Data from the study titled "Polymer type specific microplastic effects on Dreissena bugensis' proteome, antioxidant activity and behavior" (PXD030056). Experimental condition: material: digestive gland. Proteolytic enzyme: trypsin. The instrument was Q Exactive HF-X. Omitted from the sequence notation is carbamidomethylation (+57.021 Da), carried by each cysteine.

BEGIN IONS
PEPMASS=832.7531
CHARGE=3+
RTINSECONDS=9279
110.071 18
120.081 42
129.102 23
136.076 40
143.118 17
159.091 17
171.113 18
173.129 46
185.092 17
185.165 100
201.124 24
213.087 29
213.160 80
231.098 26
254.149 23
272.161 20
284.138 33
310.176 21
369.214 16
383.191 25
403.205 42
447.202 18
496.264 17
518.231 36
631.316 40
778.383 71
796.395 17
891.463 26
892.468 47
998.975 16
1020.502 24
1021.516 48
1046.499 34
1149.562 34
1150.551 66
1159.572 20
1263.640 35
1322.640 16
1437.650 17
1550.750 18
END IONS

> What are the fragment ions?
a2 = 185.165, b2 = 213.160, y6-H2O = 778.383, immonium Y = 136.076, y8 = 1046.499, y1-H2O = 129.102, y2 = 310.176, y9 = 1159.572, y12 = 1550.750, PWY internal = 447.202, y6 = 796.395, y11 = 1437.650, y3 = 496.264, immonium W = 159.091, y10 = 1322.640, y15 2+ = 998.975

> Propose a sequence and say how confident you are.
VLLSSPWYLDYISYGKDWYK (near certain)

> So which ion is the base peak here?
It is a2 at m/z 185.165: the first 2 residues (VL), charge 1+, minus CO.

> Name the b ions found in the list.
b2.